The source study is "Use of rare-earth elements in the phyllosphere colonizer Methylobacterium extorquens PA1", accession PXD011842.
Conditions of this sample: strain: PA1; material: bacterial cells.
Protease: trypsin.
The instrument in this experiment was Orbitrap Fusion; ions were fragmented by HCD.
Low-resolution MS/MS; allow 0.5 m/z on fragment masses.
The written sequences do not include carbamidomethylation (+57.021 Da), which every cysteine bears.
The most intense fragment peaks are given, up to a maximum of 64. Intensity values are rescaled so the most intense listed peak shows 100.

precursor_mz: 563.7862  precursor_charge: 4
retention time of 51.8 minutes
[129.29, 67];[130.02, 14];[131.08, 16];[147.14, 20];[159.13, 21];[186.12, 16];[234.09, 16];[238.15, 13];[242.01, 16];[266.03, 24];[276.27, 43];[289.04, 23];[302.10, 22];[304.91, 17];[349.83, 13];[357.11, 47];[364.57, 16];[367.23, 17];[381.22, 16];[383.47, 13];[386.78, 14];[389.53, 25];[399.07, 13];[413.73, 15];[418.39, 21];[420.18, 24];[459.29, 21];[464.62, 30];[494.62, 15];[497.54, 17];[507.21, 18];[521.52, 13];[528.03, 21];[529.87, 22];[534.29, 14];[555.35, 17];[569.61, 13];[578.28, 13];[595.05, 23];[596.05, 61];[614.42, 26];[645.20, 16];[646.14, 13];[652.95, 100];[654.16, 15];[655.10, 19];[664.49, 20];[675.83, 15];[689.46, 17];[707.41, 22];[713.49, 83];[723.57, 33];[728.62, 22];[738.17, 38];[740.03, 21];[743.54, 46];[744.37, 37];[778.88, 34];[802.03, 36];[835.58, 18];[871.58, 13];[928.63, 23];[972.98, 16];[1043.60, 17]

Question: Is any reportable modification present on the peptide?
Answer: No, there is none to report.

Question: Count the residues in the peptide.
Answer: It contains 21 residues.

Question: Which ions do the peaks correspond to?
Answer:
614.42 → y6
743.54 → y7
871.58 → y8
928.63 → y9
1043.60 → y10
596.05 → y11++
652.95 → y12++
738.17 → y14++
802.03 → y16++
367.23 → b3
707.41 → b6
835.58 → b8
418.39 → b8++
238.15 → a2
159.13 → imm(W)

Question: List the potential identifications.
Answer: HQTPWGAGINFDGKESGPVVR, probability 99%

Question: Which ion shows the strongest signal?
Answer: m/z 652.95 is due to y12++, that is, the last 12 residues (NFDGKESGPVVR), charge 2+.